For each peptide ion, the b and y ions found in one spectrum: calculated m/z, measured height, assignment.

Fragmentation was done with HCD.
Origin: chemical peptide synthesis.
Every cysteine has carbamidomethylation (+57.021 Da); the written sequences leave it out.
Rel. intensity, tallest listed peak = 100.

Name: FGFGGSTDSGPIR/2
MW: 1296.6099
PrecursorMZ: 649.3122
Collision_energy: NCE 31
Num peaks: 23
175.119 10 y1
205.097 33 b2
288.203 1 y2
352.166 4 b3
373.196 1 y7^2
385.256 4 y3
409.187 3 b4
416.712 1 y8^2
442.277 10 y4
466.208 1 b5
473.733 2 y10^2
529.309 35 y5
547.267 9 y11^2
553.241 1 b6
575.778 2 y12^2
644.336 21 y6
745.384 23 y7
769.315 1 b8
832.416 22 y8
889.437 39 y9
946.459 100 y10
1093.527 14 y11
1150.549 20 y12

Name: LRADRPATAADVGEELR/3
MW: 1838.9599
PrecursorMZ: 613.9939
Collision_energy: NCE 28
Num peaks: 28
175.119 18 y1
270.192 4 b2
288.203 64 y2
306.682 16 b5^2
351.693 2 y6^2
390.727 3 b7^2
417.246 10 y3
441.251 2 b8^2
456.257 11 b4
476.770 3 b9^2
512.288 3 b10^2
546.288 2 y4
569.802 100 b11^2
603.310 22 y5
619.336 6 b12^2
647.847 8 b13^2
692.863 13 y13^2
702.378 36 y6
712.368 26 b14^2
750.376 2 y14^2
776.889 84 b15^2
785.895 17 y15^2
817.405 9 y7
833.431 10 b16^2
888.442 7 y8
959.479 4 y9
1060.527 2 y10
1228.617 4 y12

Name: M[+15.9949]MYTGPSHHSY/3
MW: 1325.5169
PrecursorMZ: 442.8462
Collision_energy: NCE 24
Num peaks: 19
182.081 15 y1
269.113 14 y2
272.119 3 y4^2
279.083 23 b2
364.162 19 y6^2
392.672 20 y7^2
406.172 10 y3
442.146 6 b3
524.728 100 y9^2
529.713 9 b9^2
543.231 9 y4
573.229 13 b10^2
590.248 13 y10^2
600.216 13 b5
630.263 19 y5
727.316 10 y6
784.337 18 y7
885.385 10 y8
921.359 2 b8

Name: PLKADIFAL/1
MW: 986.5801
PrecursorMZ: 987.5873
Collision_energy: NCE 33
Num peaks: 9
211.144 26 b2
339.239 46 b3
410.276 40 b4
525.303 100 b5
638.387 70 b6
777.451 14 y7
785.456 43 b7
856.493 40 b8
890.535 6 y8